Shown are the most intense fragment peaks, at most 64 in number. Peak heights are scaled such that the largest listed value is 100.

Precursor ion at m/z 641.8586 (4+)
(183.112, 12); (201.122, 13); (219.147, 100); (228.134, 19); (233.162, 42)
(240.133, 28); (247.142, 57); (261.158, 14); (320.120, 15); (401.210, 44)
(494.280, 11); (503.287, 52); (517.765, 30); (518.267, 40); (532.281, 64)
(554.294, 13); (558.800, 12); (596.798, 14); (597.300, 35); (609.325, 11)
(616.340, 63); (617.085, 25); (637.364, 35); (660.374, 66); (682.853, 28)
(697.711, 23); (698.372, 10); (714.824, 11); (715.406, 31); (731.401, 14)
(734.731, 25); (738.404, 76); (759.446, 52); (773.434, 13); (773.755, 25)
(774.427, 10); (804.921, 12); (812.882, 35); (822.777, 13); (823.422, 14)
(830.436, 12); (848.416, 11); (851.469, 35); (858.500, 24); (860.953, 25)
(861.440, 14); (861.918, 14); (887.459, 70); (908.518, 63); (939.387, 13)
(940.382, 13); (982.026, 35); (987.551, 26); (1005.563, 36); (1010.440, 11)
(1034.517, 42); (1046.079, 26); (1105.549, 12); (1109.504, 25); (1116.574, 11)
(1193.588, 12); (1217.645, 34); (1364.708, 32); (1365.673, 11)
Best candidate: VFVQKEILDKFTEEVVKQTQR
Confidence in the match: 99%
Modifications: none | Calculated monoisotopic mass: 2563.4010 Da | Precursor mass error: +1.7 ppm | Protein's organism: Homo sapiens | Neutral mass: 2563.405 Da | Residues whose order the peaks leave open: V3-Q4, L8-K10, Q18-R21
Peak labels: a2 219.147, internal VQ 228.134, b2 247.142, y8^2 494.280, y4 532.281, y9^2 558.800, y10^2 609.325, y20^4 617.085, precursor-H2O^4 637.364, y5 660.374, y11^2 682.853, y17^3 697.711, b6 731.401, y12-NH3^2 738.404, y6 759.446, y19^3 773.434, y7 858.500, y14^2 860.953, y16^2 982.026, y8 987.551, y17^2 1046.079, y9 1116.574, y10 1217.645, y11 1364.708

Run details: Sampled organism(s): Homo sapiens. Experimental condition: material: urine; method: MStern blot, Q Exactive, 75 min gradient, DDA. Proteolysis: trypsin. Precursor fragmentation: HCD.